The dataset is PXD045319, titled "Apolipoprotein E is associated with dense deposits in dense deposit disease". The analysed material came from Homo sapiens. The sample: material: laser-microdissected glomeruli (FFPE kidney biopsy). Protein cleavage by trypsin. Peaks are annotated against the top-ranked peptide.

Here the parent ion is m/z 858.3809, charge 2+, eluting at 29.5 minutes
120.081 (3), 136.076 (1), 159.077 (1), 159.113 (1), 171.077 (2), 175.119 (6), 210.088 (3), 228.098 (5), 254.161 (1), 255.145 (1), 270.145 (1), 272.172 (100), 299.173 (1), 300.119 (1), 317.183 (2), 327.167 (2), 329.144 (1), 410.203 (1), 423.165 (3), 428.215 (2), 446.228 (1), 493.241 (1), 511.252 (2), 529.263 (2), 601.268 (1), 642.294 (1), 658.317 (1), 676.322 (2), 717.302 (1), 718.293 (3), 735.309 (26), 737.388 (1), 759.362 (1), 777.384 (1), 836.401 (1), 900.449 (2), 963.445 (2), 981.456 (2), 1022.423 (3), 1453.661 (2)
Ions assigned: F immonium at 120.081; b2 at 159.077; y1 at 175.119; b3-H2O at 228.098; y2-H2O at 254.161; y2-NH3 at 255.145; y2 at 272.172; b4-H2O at 327.167; y3 at 423.165; b5-H2O at 428.215; b5 at 446.228; b6-H2O at 529.263; y6-H2O at 717.302; y6-NH3 at 718.293; y6 at 735.309; b8-H2O at 777.384; b10-H2O at 963.445; b10 at 981.456; y9 at 1022.423
Shortlist:
* ASSVTTFTGEPNTC[Trioxidation]PR	uncertain, 40%
* something unlisted	uncertain, 60%
Precursor neutral mass: 1714.747 Da